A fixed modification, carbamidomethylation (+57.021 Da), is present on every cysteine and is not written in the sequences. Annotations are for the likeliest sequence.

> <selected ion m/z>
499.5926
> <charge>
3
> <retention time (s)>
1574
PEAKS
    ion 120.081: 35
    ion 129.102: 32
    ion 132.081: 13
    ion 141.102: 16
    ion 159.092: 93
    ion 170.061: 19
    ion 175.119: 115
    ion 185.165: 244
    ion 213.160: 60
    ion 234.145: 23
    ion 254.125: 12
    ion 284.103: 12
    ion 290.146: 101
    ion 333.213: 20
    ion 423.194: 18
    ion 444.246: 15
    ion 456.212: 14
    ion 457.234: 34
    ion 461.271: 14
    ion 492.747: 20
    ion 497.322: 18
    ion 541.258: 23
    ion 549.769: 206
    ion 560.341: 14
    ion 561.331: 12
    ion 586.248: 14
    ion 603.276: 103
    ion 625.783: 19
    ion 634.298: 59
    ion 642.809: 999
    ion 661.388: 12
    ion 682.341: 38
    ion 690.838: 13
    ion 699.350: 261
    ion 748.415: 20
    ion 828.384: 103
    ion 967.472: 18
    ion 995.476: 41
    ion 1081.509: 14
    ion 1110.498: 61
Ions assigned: 159.092 [Imm-W], 175.119 [y1], 185.165 [a2], 213.160 [b2], 290.146 [y2], 457.234 [internal WNR], 492.747 [y8²⁺], 541.258 [y9-NH3²⁺], 549.769 [y9²⁺], 586.248 [y5-NH3], 603.276 [y5], 634.298 [y10-NH3²⁺], 642.809 [y10²⁺], 690.838 [y11-NH3²⁺], 699.350 [y11²⁺], 828.384 [y7], 1081.509 [y9-NH3]
Interpretation: VLWNRPQPSEDR
How sure: very high, 99%
Explained intensity: 83%
Cleavages seen: 8 of 11
Protein: Phosphatidylinositol-3,5-bisphosphate 3-phosphatase MTMR14 (MTMR14, Q8NCE2)
Organism: Homo sapiens
Neutral mass: 1495.756 Da
Residues whose order the peaks leave open: P6-Q7, P8-E10

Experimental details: Taxon: Homo sapiens. The fragments were produced by HCD.